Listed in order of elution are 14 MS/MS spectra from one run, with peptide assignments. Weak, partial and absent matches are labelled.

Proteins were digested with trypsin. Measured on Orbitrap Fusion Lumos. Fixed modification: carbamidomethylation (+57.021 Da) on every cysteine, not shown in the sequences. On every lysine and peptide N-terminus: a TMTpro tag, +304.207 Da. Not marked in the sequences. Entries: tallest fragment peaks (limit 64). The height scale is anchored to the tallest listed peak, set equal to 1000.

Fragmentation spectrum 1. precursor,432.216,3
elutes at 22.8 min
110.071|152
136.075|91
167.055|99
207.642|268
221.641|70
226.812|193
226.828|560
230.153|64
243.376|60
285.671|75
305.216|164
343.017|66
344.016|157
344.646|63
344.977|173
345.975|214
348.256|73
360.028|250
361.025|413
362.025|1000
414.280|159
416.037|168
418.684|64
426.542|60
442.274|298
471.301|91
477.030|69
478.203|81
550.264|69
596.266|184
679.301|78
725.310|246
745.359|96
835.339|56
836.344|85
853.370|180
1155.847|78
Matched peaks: 442.27 = b1, 725.31 = y5, 596.27 = y4, 853.37 = y6, 305.22 = whole tag, 414.28 = a1, 110.07 = imm. H, 136.08 = imm. Y, 836.34 = y6-NH3, 285.67 = b2²⁺, 221.64 = b1²⁺, 426.54 = precursor-NH3³⁺
Sequences that fit:
#1 HQEET[Formyl]YR (85%)
#2 none of these (15%)
Modifications: formylation on T5
Molecular formula: C49[13C]7H84N14[15N]2O19
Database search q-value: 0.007
Neutral mass: 1293.626 Da

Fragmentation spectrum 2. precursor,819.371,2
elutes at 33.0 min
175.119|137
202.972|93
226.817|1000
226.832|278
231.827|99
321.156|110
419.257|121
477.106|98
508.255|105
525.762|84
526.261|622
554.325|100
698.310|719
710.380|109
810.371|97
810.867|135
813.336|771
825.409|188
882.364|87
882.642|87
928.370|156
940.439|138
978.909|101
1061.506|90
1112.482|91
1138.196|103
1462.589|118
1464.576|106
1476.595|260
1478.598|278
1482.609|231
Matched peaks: 813.34 = y7, 698.31 = y6, 526.26 = y4, 825.41 = b4, 928.37 = y8, 940.44 = b5, 175.12 = y1, 810.87 = precursor-NH3²⁺, 419.26 = b1, 321.16 = y2-NH3, 710.38 = b3, 508.26 = y4-H2O, 554.33 = a2, 810.37 = precursor-H2O²⁺, 1112.48 = b7
Sequences that fit:
#1 NYQN[Deamidated]DGDSTYR (99%)
Modifications: deamidation on N4
Molecular formula: C62[13C]7H101N17[15N]2O27
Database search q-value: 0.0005
Neutral mass: 1636.727 Da

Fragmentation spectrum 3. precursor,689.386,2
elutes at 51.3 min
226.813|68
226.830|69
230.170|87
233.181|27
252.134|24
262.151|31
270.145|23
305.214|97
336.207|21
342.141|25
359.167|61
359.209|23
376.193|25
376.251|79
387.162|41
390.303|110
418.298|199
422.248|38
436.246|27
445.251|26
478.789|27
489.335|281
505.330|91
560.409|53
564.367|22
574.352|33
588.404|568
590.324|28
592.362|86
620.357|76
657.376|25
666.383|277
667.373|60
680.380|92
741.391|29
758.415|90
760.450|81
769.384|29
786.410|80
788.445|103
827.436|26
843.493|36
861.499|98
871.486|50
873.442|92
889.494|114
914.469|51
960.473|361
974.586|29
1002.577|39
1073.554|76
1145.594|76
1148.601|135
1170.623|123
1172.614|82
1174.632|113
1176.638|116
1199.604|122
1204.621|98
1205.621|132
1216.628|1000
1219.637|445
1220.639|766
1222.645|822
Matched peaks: 960.47 = y9, 418.30 = b1, 889.49 = b6, 390.30 = a1, 788.45 = b5, 861.50 = a6, 305.21 = whole tag, 873.44 = y8, 680.38 = precursor-H2O²⁺, 505.33 = b2, 758.42 = y7, 592.36 = a3, 760.45 = a5, 620.36 = b3, 359.17 = y3-NH3, 871.49 = b6-H2O, 1002.58 = b7, 262.15 = y2, 974.59 = a7, 741.39 = y7-NH3, 590.32 = y5, 376.19 = y3, 252.13 = int PAT-H2O, 270.15 = int PAT
Sequences that fit:
#1 LSS[Formyl]PATLNSR (35%)
#2 LSSPAT[Formyl]LNSR (25%)
#3 none of these (40%)
Localization is not certain.
Neutral mass: 1376.757 Da

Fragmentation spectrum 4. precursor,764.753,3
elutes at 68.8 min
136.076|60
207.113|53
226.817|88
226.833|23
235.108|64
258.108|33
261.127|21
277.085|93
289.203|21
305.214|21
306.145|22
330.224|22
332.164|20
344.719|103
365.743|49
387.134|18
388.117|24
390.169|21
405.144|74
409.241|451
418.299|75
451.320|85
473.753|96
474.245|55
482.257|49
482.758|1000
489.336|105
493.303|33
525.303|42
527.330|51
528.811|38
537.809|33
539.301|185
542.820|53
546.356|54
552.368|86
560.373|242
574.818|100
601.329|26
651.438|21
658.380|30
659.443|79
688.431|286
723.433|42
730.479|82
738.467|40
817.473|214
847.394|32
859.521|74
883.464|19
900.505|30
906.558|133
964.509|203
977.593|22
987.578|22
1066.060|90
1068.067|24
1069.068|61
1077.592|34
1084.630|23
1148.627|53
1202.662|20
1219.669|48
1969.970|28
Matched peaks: 527.33 = y5, 723.43 = y11²⁺, 847.39 = b6, 601.33 = b4, 305.21 = whole tag, 883.46 = b12²⁺
Sequences that fit:
#1 AD[Dehydrated]GAMDAGNMLKPALAR (30%)
#2 none of these (70%)
Neutral mass: 2291.237 Da

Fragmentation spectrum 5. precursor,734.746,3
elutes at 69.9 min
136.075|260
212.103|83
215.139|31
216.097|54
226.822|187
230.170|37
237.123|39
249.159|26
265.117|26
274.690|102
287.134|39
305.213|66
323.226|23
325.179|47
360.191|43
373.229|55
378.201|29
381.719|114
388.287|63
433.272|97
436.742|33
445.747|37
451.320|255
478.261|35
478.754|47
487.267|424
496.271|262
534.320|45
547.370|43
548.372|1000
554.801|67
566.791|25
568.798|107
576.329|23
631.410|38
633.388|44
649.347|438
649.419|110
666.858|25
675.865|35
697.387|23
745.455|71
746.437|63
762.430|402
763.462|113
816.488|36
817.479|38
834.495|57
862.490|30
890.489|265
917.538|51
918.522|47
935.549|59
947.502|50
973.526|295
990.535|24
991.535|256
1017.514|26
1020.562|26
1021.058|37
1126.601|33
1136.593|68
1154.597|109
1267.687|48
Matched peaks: 548.37 = y2, 649.35 = b3, 762.43 = b4, 973.53 = b6-H2O, 890.49 = b5, 136.08 = imm. Y, 991.54 = b6, 451.32 = y1, 763.46 = y4, 649.42 = y3, 1154.60 = b7, 274.69 = y2²⁺, 433.27 = b1, 745.46 = y4-H2O, 1136.59 = b7-H2O, 305.21 = whole tag, 746.44 = y4-NH3, 935.55 = y6, 834.50 = y5, 373.23 = y4-H2O²⁺, 216.10 = int NT, 917.54 = y6-H2O, 1267.69 = b8, 918.52 = y6-NH3, 534.32 = b2, 360.19 = int TYL-H2O, 287.13 = int TAN, 237.12 = int TY-CO, 631.41 = y3-H2O, 817.48 = y5-NH3, 816.49 = y5-H2O, 1126.60 = a7, 215.14 = int LT, 862.49 = a5, 378.20 = int TYL, 265.12 = int TY
Sequences that fit:
#1 QTDLQTYLTANTPK (99%)
Modifications: only the fixed ones
Molecular formula: C85[13C]14H162N20[15N]4O31
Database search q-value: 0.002
Neutral mass: 2201.216 Da

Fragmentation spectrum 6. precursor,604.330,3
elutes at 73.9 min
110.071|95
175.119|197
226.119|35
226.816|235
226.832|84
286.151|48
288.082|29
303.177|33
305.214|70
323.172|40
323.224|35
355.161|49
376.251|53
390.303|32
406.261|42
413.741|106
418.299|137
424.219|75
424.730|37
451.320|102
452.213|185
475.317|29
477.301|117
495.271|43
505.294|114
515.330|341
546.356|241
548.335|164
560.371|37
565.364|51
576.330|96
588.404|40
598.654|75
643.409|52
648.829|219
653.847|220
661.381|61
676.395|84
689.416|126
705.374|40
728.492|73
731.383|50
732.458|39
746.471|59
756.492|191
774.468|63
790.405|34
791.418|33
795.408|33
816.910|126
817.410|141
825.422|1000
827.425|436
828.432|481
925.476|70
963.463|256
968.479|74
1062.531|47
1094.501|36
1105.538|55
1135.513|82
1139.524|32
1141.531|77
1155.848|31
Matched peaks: 515.33 = y4, 653.85 = y11²⁺, 648.83 = b9²⁺, 175.12 = y1, 548.34 = a3, 689.42 = b4, 477.30 = a2, 505.29 = b2, 413.74 = b5²⁺, 576.33 = b3, 110.07 = imm. H, 598.65 = precursor-NH3³⁺, 968.48 = y8-NH3, 305.21 = whole tag, 1105.54 = y9-NH3, 376.25 = b1, 286.15 = y2-NH3, 495.27 = b6²⁺, 705.37 = b10²⁺, 303.18 = y2
Sequences that fit:
#1 AEAIHYIGDLVQR, carrying a sodium ion in place of a proton (+21.982 Da) at an undetermined site (90%)
Neutral mass: 1809.968 Da

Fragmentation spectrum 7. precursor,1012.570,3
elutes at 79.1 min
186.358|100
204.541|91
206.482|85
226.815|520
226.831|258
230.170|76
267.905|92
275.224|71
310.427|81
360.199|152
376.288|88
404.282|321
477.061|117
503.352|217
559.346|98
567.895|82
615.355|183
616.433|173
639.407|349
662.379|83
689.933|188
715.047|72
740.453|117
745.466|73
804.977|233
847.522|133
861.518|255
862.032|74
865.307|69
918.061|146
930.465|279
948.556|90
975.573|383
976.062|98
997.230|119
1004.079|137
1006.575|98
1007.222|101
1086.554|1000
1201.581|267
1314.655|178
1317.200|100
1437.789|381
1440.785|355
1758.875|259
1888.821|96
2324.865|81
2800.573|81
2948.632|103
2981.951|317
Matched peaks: 1086.55 = y11, 975.57 = b12²⁺, 639.41 = b6²⁺, 404.28 = b1, 930.47 = y9, 1201.58 = y12, 1758.88 = y17, 861.52 = b10²⁺, 804.98 = b9²⁺, 503.35 = b2, 689.93 = b7²⁺, 615.36 = y6, 1314.66 = y13, 616.43 = b3, 360.20 = y3, 918.06 = b11²⁺, 1004.08 = b13²⁺, 740.45 = b8²⁺, 376.29 = a1, 662.38 = int NKD
Sequences that fit:
#1 VVINKDTTT[Formyl]IIDGVGEEAAIQGR (80%)
#2 VVINKDTT[Formyl]TIIDGVGEEAAIQGR (5%)
Localization is not certain.
Neutral mass: 3034.688 Da

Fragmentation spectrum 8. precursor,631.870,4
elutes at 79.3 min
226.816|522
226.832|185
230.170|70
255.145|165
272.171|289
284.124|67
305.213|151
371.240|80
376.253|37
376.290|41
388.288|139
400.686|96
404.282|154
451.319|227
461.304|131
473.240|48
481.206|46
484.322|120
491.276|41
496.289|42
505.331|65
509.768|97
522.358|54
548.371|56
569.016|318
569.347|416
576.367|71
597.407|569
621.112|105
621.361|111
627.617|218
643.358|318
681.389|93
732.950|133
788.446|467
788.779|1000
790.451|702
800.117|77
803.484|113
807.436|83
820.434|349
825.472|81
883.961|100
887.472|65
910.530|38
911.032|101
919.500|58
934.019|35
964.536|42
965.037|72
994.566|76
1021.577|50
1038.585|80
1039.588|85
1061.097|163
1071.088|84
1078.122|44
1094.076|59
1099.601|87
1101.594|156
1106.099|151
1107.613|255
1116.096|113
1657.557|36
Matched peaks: 597.41 = y5, 569.35 = y13³⁺+i, 820.43 = b5, 569.02 = y13³⁺, 272.17 = y2, 627.62 = precursor-NH3⁴⁺, 255.15 = y2-NH3, 1061.10 = y17²⁺, 404.28 = b1, 305.21 = whole tag, 732.95 = b8²⁺, 484.32 = y4, 803.48 = y12²⁺, 371.24 = y3, 965.04 = b13²⁺+i, 576.37 = b3, 505.33 = b2, 919.50 = b6, 548.37 = a3, 964.54 = b13²⁺, 376.29 = a1, 910.53 = y14²⁺
Sequences that fit:
#1 VTAEDVLKPGTADILVPR with a sodium ion in place of a proton (+21.982 Da) (unlocalised) (90%)
Neutral mass: 2523.451 Da

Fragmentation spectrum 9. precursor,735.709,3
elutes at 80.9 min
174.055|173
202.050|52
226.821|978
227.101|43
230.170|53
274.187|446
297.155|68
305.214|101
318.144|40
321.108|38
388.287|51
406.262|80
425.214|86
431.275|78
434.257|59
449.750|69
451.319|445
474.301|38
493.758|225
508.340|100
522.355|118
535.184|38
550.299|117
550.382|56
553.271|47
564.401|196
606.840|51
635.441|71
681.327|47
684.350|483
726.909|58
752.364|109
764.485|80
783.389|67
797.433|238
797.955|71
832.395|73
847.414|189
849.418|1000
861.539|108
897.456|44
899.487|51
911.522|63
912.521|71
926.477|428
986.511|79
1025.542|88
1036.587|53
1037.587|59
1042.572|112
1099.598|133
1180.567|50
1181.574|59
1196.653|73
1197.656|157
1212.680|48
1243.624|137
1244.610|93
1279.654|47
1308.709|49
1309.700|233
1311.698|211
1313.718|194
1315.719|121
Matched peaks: 849.42 = y7, 684.35 = b3, 926.48 = b5, 797.43 = b4, 1243.62 = b7, 752.36 = y6, 305.21 = whole tag, 1025.54 = b6, 425.21 = y7²⁺, 406.26 = b1, 832.40 = y7-NH3, 297.16 = int PAQ, 1181.57 = y9+i, 1180.57 = y9, 681.33 = y5, 553.27 = y4, 1279.65 = y10
Sequences that fit:
#1 TYDLEVW[Dioxidation]IPAQNTYR (90%)
Modifications: dioxidation on W7
Molecular formula: C94[13C]7H150N22[15N]2O31
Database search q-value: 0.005
Neutral mass: 2204.105 Da

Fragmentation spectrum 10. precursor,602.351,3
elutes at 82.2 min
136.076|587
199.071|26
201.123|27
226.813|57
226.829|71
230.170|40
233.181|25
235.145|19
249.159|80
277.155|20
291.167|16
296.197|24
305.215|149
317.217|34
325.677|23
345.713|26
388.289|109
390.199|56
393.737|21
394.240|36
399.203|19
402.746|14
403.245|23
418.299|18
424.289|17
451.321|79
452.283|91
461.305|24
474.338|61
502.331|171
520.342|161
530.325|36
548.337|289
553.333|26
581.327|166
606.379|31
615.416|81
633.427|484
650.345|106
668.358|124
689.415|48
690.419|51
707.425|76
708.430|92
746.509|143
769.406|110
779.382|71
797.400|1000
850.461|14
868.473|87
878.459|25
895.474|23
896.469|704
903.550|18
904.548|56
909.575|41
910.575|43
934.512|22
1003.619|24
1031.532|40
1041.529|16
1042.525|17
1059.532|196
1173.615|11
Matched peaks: 797.40 = b4, 896.47 = b5, 136.08 = imm. Y, 633.43 = y3, 1059.53 = b6, 502.33 = y2-H2O, 581.33 = b2, 520.34 = y2, 305.22 = whole tag, 746.51 = y4, 668.36 = b3, 769.41 = a4, 650.35 = b3-H2O, 452.28 = b1, 868.47 = a5, 615.42 = y3-H2O, 249.16 = int YI-CO, 451.32 = y1, 910.58 = y5+i, 909.58 = y5, 1031.53 = a6, 317.22 = y3²⁺, 553.33 = a2, 878.46 = b5-H2O, 296.20 = int ILS[Dehydrated], 277.16 = int YI, 1042.53 = b6-H2O+i, 424.29 = a1, 1041.53 = b6-H2O
Sequences that fit:
#1 FESEVYILS[Dehydrated]K (90%)
Modifications: dehydration on S9
Molecular formula: C73[13C]14H135N13[15N]4O23
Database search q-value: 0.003
Neutral mass: 1804.031 Da

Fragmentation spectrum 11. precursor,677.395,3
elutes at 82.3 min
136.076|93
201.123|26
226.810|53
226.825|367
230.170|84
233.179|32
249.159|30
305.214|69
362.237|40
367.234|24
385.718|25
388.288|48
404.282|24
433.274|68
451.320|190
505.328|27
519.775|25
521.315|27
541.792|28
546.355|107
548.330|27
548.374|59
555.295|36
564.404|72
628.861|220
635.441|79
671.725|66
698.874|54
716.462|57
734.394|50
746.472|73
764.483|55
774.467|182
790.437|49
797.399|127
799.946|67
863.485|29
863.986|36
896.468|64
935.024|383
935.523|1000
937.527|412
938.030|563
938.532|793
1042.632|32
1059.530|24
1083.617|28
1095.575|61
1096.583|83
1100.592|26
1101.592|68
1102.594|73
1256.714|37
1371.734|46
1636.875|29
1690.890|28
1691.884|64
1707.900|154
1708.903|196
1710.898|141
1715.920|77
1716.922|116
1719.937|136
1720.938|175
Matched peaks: 628.86 = y9²⁺, 451.32 = y1, 774.47 = b5, 546.36 = b3, 635.44 = y3, 746.47 = a5, 564.40 = y2, 305.21 = whole tag, 433.27 = b2, 671.73 = precursor-NH3³⁺, 1371.73 = y10, 362.24 = b1, 1256.71 = y9, 521.32 = y7²⁺
Sequences that fit:
#1 GALIDSQAAIEALK and a sodium ion in place of a proton (+21.982 Da), position not fixed by the fragments (90%)
Neutral mass: 2029.163 Da

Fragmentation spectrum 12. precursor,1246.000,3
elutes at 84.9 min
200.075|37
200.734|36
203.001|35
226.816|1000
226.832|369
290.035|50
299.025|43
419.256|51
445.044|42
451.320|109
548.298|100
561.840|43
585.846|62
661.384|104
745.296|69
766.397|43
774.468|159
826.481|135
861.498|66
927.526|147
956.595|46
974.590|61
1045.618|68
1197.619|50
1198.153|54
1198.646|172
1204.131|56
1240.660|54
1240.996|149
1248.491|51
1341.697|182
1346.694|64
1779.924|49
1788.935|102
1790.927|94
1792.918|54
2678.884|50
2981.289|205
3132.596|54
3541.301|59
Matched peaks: 1341.70 = y9, 774.47 = b4, 927.53 = y5, 826.48 = y4, 451.32 = y1, 661.38 = b3, 548.30 = b2, 1790.93 = y13-H2O, 1045.62 = b7, 861.50 = b5, 974.59 = b6, 1198.15 = b20²⁺, 419.26 = b1
Sequences that fit:
#1 NELLSLAAQSPNQVTGVRPN[Deamidated]GLEDTPMFK (85%)
#2 none of these (15%)
Modifications: deamidation on N20
Molecular formula: C151[13C]14H269N39[15N]4O52S
Neutral mass: 3734.978 Da

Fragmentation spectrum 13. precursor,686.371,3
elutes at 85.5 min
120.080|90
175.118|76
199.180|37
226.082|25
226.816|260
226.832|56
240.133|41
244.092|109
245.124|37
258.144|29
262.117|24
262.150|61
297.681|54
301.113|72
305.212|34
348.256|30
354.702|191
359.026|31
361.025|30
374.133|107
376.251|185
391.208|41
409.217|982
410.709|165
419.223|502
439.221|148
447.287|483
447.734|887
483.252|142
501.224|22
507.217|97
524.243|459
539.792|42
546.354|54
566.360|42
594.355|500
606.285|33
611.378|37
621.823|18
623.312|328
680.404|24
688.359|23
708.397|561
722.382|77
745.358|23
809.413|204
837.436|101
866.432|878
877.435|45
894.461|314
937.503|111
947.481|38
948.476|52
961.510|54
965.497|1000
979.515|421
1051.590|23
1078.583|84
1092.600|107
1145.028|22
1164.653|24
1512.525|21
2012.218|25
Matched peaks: 965.50 = b7, 409.22 = y3, 866.43 = y8, 708.40 = b4, 594.36 = b3, 447.29 = b2, 524.24 = y4, 979.52 = y9, 623.31 = y5, 894.46 = b6, 809.41 = y7, 376.25 = b1, 937.50 = a7, 244.09 = int NE, 1092.60 = y10, 837.44 = b5, 507.22 = y4-NH3, 120.08 = imm. F, 1078.58 = b8, 722.38 = y6, 175.12 = y1, 301.11 = int NEG, 262.15 = y2, 961.51 = y9-H2O, 948.48 = b7-NH3, 877.44 = b6-NH3, 566.36 = a3, 240.13 = int LGS-H2O, 391.21 = y3-H2O, 947.48 = b7-H2O, 245.12 = y2-NH3, 305.21 = whole tag, 606.29 = y5-NH3, 348.26 = a1, 258.14 = int LGS, 226.08 = int NE-H2O, 680.40 = a4, 262.12 = int FN
Sequences that fit:
#1 AAFNEGAILGSVVN[Deamidated]FSR (99%)
Modifications: deamidation on N14
Molecular formula: C86[13C]7H146N22[15N]2O28
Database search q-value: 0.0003
Neutral mass: 2056.091 Da

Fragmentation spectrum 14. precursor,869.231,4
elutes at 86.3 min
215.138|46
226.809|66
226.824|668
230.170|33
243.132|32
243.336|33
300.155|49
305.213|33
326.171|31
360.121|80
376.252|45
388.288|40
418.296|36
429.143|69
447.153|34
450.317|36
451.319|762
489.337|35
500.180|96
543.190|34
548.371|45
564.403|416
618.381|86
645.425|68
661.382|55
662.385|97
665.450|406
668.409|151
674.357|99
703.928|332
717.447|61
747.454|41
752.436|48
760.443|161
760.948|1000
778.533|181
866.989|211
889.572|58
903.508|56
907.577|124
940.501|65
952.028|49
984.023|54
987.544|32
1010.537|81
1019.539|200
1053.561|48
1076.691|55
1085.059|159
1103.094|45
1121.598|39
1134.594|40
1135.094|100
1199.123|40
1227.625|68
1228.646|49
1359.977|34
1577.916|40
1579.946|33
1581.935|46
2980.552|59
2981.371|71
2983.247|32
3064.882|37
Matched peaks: 760.95 = b9²⁺, 451.32 = y1, 564.40 = y2, 665.45 = y3, 703.93 = b8²⁺, 866.99 = b11²⁺, 1019.54 = b14²⁺, 778.53 = y4, 1085.06 = b15²⁺, 668.41 = b7²⁺, 907.58 = y5, 1135.09 = b16²⁺+i, 618.38 = b3, 1010.54 = b14-H2O²⁺, 360.12 = int PDM[Oxidation], 1227.63 = b18²⁺, 940.50 = b12²⁺, 717.45 = b4, 889.57 = y5-H2O, 903.51 = b6, 984.02 = b13²⁺, 300.16 = int EVA, 752.44 = b9-NH3²⁺, 215.14 = int LT, 376.25 = b1, 1134.59 = b16²⁺, 1199.12 = b17²⁺, 489.34 = b2, 447.15 = int PDM[Oxidation]S, 305.21 = whole tag, 243.13 = int LE
Sequences that fit:
#1 ALEVADKANPDM[Oxidation]SAMVEGIELTLK (70%)
#2 none of these (30%)
Neutral mass: 3472.895 Da